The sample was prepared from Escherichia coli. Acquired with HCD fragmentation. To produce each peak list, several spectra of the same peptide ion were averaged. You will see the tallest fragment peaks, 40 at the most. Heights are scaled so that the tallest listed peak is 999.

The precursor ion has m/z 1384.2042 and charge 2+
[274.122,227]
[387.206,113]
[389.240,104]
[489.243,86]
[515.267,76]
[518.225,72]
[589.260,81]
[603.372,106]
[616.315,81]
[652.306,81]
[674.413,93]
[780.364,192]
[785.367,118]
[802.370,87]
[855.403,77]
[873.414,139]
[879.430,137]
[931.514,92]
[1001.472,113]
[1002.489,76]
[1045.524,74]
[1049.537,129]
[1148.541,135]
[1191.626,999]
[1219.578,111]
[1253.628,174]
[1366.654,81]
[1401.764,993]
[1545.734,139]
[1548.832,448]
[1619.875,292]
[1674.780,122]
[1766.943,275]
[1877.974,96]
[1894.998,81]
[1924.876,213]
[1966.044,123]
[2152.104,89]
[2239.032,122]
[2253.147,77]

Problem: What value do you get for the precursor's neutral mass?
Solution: 2766.394 Da, where the mass equals 2 times (m/z − 1.00728).

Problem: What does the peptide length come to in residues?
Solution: 25 residues.

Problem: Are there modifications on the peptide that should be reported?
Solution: No, there is none to report.

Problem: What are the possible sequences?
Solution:
1) AAMLQTGEAQFAFPIPYEQATLLEK [near certain, 99%]

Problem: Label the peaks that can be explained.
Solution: 389.240 -> y3; 603.372 -> y5; 674.413 -> y6; 931.514 -> y8; 1191.626 -> y10; 1401.764 -> y12; 1548.832 -> y13; 1619.875 -> y14; 1766.943 -> y15; 1894.998 -> y16; 1966.044 -> y17; 2152.104 -> y19; 2253.147 -> y20; 274.122 -> b3; 387.206 -> b4; 515.267 -> b5; 616.315 -> b6; 802.370 -> b8; 873.414 -> b9; 1001.472 -> b10; 1148.541 -> b11; 1219.578 -> b12; 1366.654 -> b13; 1877.974 -> y16-NH3; 855.403 -> b9-H2O; 518.225 -> internal-PYEQ; 589.260 -> internal-PYEQA; 1002.489 -> b10 M+1

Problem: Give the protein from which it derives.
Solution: Glutathione-binding protein GsiB (gsiB, P75797), residues 230 to 254.

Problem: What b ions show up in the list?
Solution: b3, b4, b5, b6, b8, b9, b10, b11, b12 and b13.